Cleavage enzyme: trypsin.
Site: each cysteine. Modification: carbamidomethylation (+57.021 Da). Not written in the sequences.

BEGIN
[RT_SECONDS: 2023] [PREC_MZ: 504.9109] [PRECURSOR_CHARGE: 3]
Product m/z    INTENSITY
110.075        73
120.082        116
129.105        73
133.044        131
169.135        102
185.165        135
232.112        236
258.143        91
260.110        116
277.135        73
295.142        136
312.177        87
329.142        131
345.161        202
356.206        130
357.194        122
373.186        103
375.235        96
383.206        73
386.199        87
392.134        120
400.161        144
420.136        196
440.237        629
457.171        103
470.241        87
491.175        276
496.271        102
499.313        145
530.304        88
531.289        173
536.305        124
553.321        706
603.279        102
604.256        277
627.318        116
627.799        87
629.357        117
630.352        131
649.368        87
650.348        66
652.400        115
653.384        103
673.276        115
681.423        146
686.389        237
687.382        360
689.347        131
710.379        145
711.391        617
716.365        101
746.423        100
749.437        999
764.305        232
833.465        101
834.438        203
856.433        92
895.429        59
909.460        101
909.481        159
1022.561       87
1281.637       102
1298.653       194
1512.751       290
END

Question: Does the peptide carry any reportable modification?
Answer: The answer is no.

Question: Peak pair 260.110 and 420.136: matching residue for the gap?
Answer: The distance between the peaks is 160.026, which fits the residue mass of cysteine (C) with carbamidomethylation, 160.031.

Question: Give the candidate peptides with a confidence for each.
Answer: CVCALCPVLGAHR, probability 99%

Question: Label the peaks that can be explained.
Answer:
| m/z | ion |
|---|---|
| 133.044 | a1 |
| 232.112 | a2 |
| 260.110 | b2 |
| 312.177 | y2 |
| 345.161 | int CAL |
| 392.134 | a3 |
| 420.136 | b3 |
| 440.237 | y4 |
| 470.241 | int LCPV |
| 491.175 | b4 |
| 553.321 | y5 |
| 604.256 | b5 |
| 627.318 | y11++ |
| 652.400 | y6 |
| 749.437 | y7 |
| 909.481 | y8 |
| 1022.561 | y9 |

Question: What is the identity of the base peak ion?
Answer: That's y7 at m/z 749.437, in other words the last 7 residues (PVLGAHR), charge 1+.

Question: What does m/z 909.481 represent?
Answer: m/z 909.481 is assigned as y8, that is, the last 8 residues (CPVLGAHR), charge 1+.

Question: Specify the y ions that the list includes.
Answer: y2, y4, y5, y6, y7, y8, y9 and y11.